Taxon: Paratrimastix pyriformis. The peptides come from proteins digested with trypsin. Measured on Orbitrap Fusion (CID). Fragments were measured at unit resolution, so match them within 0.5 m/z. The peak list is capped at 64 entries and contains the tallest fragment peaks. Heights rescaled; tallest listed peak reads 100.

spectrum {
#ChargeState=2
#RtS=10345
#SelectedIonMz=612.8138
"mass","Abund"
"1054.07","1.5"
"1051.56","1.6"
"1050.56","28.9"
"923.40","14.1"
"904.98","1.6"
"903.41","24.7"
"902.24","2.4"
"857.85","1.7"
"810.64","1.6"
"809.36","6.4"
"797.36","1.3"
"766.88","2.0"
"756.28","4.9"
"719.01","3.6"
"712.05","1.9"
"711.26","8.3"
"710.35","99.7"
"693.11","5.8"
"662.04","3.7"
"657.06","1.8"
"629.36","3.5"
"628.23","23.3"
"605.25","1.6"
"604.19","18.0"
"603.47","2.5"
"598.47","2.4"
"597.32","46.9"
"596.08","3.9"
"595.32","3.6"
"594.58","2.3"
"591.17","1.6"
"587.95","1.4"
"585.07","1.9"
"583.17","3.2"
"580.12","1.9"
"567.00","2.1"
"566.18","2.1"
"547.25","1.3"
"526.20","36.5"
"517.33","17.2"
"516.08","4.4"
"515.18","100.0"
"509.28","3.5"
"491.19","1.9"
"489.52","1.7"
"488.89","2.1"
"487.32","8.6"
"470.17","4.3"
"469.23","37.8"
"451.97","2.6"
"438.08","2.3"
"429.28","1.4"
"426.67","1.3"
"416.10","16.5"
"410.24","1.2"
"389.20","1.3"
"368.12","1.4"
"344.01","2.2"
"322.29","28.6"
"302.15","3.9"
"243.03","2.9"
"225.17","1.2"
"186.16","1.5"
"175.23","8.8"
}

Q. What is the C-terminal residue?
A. Residue: arginine (R).

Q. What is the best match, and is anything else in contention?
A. [Acetyl]-MQNVLQFFR - firm

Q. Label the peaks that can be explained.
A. 175.23 y1 | 322.29 y2 | 469.23 y3 | 597.32 y4 | 710.35 y5 | 809.36 y6 | 923.40 y7 | 526.20 y8 2+ | 302.15 b2 | 416.10 b3 | 515.18 b4 | 628.23 b5 | 756.28 b6 | 903.41 b7 | 1050.56 b8 | 487.32 a4 | 470.17 y3 iso1 | 516.08 b4 iso1 | 598.47 y4 iso1 | 629.36 b5 iso1 | 711.26 y5 iso1